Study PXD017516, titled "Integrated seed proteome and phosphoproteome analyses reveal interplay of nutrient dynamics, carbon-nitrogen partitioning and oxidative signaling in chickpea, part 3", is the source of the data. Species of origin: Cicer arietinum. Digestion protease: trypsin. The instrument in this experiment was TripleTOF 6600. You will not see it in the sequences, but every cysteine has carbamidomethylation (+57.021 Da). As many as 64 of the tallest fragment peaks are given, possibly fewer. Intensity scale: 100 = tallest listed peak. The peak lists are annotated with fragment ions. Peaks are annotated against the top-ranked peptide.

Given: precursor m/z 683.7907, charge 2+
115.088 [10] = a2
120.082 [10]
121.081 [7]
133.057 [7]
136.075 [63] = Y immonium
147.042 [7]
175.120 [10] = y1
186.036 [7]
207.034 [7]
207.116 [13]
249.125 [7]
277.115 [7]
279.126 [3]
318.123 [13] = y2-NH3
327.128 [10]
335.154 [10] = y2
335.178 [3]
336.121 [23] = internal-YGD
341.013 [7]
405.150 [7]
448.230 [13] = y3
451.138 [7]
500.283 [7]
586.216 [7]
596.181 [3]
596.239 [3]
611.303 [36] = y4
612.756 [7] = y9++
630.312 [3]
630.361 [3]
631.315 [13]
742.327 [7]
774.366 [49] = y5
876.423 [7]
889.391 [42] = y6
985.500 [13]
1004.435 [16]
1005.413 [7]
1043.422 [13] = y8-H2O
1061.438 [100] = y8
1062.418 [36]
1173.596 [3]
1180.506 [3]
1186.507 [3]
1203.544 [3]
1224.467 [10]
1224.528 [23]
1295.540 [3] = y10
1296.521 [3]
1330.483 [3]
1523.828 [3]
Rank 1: AAYGDDYYICR (0.99)
Modifications: only the fixed ones; Molecular formula: C60H83N15O20S; Bond coverage: 9 of 10; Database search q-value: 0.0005